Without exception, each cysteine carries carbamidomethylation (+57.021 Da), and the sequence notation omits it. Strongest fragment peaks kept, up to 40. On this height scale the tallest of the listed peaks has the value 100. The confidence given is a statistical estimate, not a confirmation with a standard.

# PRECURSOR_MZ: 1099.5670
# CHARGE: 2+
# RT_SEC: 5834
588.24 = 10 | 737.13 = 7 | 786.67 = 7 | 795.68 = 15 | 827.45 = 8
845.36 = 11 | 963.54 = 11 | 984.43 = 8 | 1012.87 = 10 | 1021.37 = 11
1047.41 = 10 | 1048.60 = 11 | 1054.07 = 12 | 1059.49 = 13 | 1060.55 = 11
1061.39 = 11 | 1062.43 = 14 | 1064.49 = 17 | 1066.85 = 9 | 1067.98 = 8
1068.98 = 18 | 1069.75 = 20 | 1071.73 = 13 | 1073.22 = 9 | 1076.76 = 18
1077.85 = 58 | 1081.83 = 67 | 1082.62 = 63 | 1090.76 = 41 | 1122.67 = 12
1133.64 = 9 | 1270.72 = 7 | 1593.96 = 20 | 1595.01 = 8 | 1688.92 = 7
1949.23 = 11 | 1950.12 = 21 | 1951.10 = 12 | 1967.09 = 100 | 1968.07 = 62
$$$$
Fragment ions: b5-NH3 588.24, b14-H2O^2 786.67, b14^2 795.68, y7 827.45, b15^2 845.36, b8 963.54, b17^2 984.43, b18^2 or y18-H2O^2 1012.87, b9 1076.76, precursor-H2O^2 1090.76, y10 1122.67, b10 1133.64, b11 1270.72, y14 1593.96, y14 isotope 1595.01, b15 1688.92, b17-H2O 1949.23, b17-NH3 1950.12, b17-NH3 isotope 1951.10, b17 1967.09, b17 isotope 1968.07
Putative peptide: RSTIFPNFIGHTFAVYDGR
Match confidence: high, 90%
Elemental formula: C102H148N28O27
Theoretical neutral mass: 2197.1069 Da
Matched intensity: 52%
Bond coverage: 9 of 18
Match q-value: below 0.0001
Source protein: Small ribosomal subunit protein uS19 (rpsS, A6QJ88)
Location: 37-55
Neutral mass: 2197.119 Da

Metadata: The specimen is from Staphylococcus aureus subsp. aureus str. Newman. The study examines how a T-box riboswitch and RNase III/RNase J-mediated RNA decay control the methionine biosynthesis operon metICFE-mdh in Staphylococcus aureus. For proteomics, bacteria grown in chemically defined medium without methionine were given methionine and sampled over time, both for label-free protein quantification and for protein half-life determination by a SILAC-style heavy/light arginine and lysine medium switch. Experimental condition: strain: Newman; material: cells; medium: chemically defined medium without methionine; treatment: methionine addition after methionine deprivation; dose: 10 mM methionine; time: 60 min after methionine addition; method: Orbitrap Elite, label-free. The protease used was trypsin. Fragmented using CID. Fragments were measured at unit resolution, so match them within 0.5 m/z.